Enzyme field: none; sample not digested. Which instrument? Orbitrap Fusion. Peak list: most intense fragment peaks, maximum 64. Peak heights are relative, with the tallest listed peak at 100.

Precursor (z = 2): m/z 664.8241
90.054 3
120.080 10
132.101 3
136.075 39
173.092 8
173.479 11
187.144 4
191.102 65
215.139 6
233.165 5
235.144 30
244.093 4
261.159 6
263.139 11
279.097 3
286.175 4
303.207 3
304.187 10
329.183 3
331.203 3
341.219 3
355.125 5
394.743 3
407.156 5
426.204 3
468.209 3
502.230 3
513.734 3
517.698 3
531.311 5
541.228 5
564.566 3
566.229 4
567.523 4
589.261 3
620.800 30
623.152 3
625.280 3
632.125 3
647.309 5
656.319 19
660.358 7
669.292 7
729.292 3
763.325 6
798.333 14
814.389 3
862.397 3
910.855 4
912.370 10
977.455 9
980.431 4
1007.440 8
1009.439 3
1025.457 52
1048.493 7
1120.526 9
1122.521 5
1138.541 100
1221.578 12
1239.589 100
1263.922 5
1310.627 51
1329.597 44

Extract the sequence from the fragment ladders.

The precursor sits at m/z 664.8241 with charge 2+, so the neutral mass is 1327.634 Da.

From a start of water plus a proton (19.018), the y ions read from the C-terminal end:
y1 90.054: +71.036 = A
y2 191.102: +101.048 = T
y3 304.187: +113.085 = L/I
y(n) 531.311: +227.124 = a mass that would fit A + R, or L/I + N, or Q + V
y(n) 660.358: +129.047 = E
Between the last y ion and the whole peptide (MH+): 668.28 = an unassigned stretch

b-ion ladder, read starting at the N-terminus, from a single proton (1.007):
b2 263.139: +262.132 = a mass that would fit V + Y
b3 426.204: +163.065 = Y
b4 541.228: +115.024 = D
b5 669.292: +128.064 = Q
b6 798.333: +129.041 = E
b(n) 912.370: +114.037 = possibly N, or G + G
b(n) 1025.457: +113.087 = L/I
b(n) 1138.541: +113.084 = L/I
b(n) 1239.589: +101.048 = T
From the final b ion to the whole peptide (MH+ minus water): 71.04 = A

These steps get as far as [262.132]YDQE[114.037]LLTA, leaving the gaps open. Each L may be isoleucine.

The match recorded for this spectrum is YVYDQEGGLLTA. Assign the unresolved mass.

262.132: YV, 262.132 by calculation
114.037: GG, 114.043 by calculation
The whole peptide comes to 1327.630 Da, against 1327.634 measured.

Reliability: 0.99
Fragment annotation:
  90.05 y1
  136.08 imm. Y
  173.09 y2-H2O
  187.14 internal LT-CO
  191.10 y2
  215.14 internal LT
  235.14 a2
  244.09 internal DQ
  263.14 b2
  279.10 internal YD
  286.18 y3-H2O
  304.19 y3
  341.22 internal GGLL
  407.16 internal YDQ
  426.20 b3
  531.31 y6
  541.23 b4
  656.32 precursor-NH3++
  660.36 y7
  669.29 b5
  798.33 b6
  912.37 b8
  1007.44 b9-H2O
  1025.46 b9
  1048.49 y10-H2O
  1120.53 b10-H2O
  1138.54 b10
  1221.58 b11-H2O
  1239.59 b11